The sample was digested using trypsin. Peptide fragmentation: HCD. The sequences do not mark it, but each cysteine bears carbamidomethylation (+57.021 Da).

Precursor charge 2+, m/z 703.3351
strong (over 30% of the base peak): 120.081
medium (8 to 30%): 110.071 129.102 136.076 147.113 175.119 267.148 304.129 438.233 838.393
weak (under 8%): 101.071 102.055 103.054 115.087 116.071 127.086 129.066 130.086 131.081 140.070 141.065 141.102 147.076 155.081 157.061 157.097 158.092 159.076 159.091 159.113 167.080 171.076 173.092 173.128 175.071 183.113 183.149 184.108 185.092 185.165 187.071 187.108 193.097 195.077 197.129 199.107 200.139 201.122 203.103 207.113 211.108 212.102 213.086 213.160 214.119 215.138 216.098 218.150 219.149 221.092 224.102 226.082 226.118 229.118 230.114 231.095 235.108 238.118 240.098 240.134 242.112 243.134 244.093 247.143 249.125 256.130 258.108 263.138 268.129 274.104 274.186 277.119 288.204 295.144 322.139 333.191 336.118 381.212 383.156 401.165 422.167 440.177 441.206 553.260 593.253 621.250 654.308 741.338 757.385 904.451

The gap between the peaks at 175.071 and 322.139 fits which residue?
The gap is 147.068, which matches phenylalanine (F), residue mass 147.068.

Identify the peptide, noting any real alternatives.
SSFFVPSTDGYAK
Estimated confidence: firm, 99%

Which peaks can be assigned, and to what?
120.08 is Imm-F | 129.10 is y(1)-18 | 130.09 is y(1)-17 | 136.08 is Imm-Y | 147.08 is a(2) | 147.11 is y(1) | 157.06 is b(2)-18 | 157.10 is int(PS-28) | 167.08 is int(PS-18) | 175.07 is b(2) | 185.09 is int(PS) | 193.10 is int(GY-28) | 197.13 is int(VP) | 200.14 is y(2)-18 | 201.12 is y(2)-17 | 207.11 is int(SF-28) | 218.15 is y(2) | 219.15 is int(FV-28) | 221.09 is int(GY) | 235.11 is int(SF) | 247.14 is int(FV) | 267.15 is int(FF-28) | 274.10 is int(TDG) | 295.14 is int(FF) | 304.13 is b(3)-18 | 322.14 is b(3) | 336.12 is int(DGY) | 381.21 is y(3) | 401.17 is int(PSTD) | 438.23 is y(4) | 553.26 is y(5) | 621.25 is int(PSTDGY) | 654.31 is y(6) | 741.34 is y(7) | 838.39 is y(8)

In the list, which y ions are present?
y1, y2, y3, y4, y5, y6, y7 and y8.

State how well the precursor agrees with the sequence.
Error -0.4 ppm vs. calculated m/z 703.3353.

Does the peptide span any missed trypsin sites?
The peptide contains none.

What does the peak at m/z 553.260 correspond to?
The signal at m/z 553.260 corresponds to y(5), namely the last 5 residues (DGYAK), charge 1+.